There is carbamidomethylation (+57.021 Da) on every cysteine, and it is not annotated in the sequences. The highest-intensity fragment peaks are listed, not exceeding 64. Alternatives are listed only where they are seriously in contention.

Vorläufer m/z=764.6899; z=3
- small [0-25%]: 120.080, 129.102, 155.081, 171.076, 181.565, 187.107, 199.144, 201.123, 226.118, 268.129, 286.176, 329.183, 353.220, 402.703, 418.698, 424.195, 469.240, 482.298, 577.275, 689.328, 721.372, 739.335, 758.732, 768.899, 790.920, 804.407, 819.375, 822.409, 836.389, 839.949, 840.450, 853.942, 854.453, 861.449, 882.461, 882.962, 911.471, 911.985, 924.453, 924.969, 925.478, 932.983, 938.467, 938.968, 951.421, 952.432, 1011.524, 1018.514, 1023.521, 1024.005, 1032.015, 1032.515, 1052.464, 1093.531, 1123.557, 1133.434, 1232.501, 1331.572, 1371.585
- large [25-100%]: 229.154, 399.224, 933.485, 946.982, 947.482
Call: HASQPSLTVDGFTDPSNSERF - 90%
Modifications: none | Precursor error: +1.1 ppm | Explained intensity: 13% | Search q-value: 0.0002 | Organism: Homo sapiens | Order taken from the database: H1-Q4, P5-L7, D10-G11, S16-S18, E19-F21
Peak identities: F immonium at 120.080, y3++ at 226.118, b8-H2O++ at 402.703, y7++ at 418.698, b4 at 424.195, b7 at 721.372, y6 at 739.335, b8-H2O at 804.407, b8 at 822.409, y7 at 836.389, y8 at 951.421, y8 isotope at 952.432, y9 at 1052.464, b11 at 1093.531, y12 at 1371.585

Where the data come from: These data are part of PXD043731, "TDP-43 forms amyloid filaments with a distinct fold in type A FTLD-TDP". This one is from Homo sapiens. Proteins were digested with chymotrypsin. How were the spectra acquired? On Orbitrap Eclipse, using HCD.